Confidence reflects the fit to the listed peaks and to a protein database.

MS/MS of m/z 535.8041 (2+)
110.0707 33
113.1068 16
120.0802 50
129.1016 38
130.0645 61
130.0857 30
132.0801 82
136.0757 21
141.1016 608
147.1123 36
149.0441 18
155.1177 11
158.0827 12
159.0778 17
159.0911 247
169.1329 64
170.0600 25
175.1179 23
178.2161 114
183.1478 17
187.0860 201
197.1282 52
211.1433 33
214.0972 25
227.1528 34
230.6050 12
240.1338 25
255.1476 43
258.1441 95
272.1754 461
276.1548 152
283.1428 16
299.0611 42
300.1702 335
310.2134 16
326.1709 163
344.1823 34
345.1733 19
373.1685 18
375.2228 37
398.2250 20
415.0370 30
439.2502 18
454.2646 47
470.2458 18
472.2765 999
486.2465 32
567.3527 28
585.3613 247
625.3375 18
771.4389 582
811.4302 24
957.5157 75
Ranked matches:
1) LWWLPVEK 99%
PTMs: none
Precursor error: -2.2 ppm
Explained intensity: 69%
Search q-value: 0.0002
Organism: Homo sapiens
Precursor neutral mass: 1069.594 Da
Peak assignments: 129.1016 y1-H2O, 130.0857 y1-NH3, 147.1123 y1, 159.0911 imm. W, 169.1329 int. PV-CO, 183.1478 int. LP-CO, 197.1282 int. PV, 211.1433 int. LP, 258.1441 y2-H2O, 272.1754 a2, 276.1548 y2, 300.1702 b2, 310.2134 int. LPV, 326.1709 int. PVE, 375.2228 y3, 454.2646 y4-H2O, 472.2765 y4, 486.2465 b3, 567.3527 y5-H2O, 585.3613 y5, 771.4389 y6, 957.5157 y7

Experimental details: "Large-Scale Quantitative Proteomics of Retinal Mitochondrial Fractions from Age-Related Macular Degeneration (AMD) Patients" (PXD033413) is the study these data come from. The biological material was derived from Homo sapiens. The sample: material: retinal pigment epithelium, organelle-enriched fraction; clinical group: early AMD (Minnesota Grading System stage 2). Digest: trypsin. Spectra from Orbitrap Fusion Lumos.